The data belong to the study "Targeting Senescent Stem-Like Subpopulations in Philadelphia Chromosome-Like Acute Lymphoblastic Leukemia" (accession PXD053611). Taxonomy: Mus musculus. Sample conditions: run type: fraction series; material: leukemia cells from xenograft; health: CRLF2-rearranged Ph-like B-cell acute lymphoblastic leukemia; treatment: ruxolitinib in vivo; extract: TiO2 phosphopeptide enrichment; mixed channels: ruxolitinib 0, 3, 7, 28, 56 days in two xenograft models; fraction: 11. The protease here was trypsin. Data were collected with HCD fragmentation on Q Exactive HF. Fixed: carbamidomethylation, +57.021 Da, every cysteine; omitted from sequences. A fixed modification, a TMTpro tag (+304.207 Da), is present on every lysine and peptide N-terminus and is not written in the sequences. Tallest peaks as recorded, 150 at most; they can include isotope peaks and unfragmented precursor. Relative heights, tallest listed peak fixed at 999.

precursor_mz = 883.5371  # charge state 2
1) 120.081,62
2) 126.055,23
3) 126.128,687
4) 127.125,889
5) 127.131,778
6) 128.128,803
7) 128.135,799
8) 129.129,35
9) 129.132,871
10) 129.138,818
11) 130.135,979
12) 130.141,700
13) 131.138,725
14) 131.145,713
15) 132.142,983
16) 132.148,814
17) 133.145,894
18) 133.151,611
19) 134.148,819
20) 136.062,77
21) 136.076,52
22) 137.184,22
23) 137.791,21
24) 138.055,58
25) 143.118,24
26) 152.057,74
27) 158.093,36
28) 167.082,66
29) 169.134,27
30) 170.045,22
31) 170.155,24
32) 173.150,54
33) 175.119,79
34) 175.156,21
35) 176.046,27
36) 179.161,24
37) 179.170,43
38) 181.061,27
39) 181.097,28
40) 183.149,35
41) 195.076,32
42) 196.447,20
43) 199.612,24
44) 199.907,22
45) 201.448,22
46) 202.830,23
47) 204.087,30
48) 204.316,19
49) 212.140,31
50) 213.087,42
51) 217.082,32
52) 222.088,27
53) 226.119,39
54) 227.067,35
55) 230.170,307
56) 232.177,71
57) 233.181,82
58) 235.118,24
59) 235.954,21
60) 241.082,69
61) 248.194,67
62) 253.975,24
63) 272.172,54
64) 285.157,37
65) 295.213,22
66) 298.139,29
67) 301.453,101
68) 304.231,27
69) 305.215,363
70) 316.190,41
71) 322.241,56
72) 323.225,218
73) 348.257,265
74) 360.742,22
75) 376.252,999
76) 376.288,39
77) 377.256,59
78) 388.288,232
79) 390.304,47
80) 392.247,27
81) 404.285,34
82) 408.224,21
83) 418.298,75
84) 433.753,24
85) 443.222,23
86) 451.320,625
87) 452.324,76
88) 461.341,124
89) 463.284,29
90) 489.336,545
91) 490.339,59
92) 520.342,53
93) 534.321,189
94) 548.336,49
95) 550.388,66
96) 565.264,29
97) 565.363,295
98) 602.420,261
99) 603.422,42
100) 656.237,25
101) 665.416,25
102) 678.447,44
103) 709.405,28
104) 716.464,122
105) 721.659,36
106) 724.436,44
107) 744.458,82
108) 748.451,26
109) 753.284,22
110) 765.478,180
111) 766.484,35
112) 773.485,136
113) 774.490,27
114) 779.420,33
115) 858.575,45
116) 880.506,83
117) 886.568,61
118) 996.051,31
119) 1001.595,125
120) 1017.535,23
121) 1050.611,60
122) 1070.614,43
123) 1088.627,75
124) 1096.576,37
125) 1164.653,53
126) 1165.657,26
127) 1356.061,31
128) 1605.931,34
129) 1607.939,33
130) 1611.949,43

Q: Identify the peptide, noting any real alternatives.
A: {"AILNGIDSINK": 0.99}

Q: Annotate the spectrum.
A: tag reporter = 126.128; tag reporter = 127.125; tag reporter = 127.131; tag reporter = 128.128; tag reporter = 128.135; tag reporter = 129.129; tag reporter = 129.132; tag reporter = 129.138; tag reporter = 130.135; tag reporter = 130.141; tag reporter = 131.138; tag reporter = 131.145; tag reporter = 132.142; tag reporter = 132.148; tag reporter = 133.145; tag reporter = 133.151; tag reporter = 134.148; LNG internal = 285.157; intact tag = 305.215; a1 = 348.257; b1 = 376.252; b1 M+1 = 377.256; y1 = 451.320; y1 M+1 = 452.324; a2 = 461.341; b2 = 489.336; b2 M+1 = 490.339; y2-NH3 = 548.336; y2 = 565.363; b3 = 602.420; b3 M+1 = 603.422; y3 = 678.447; b4 = 716.464; y4-NH3 = 748.451; y4 = 765.478; y4 M+1 = 766.484; b5 = 773.485; b5 M+1 = 774.490; a6 = 858.575; y5 = 880.506; b6 = 886.568; b7 = 1001.595; y7 = 1050.611; b8-H2O = 1070.614; b8 = 1088.627; y8 = 1164.653; y8 M+1 = 1165.657

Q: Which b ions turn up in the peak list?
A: b1, b2, b3, b4, b5, b6, b7 and b8.

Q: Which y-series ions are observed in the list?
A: y1, y2, y3, y4, y5, y7 and y8.

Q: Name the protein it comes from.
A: Structural maintenance of chromosomes protein 3 (Smc3, Q9CW03), residues 504 to 514.

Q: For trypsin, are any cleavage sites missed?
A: Missed sites: 0.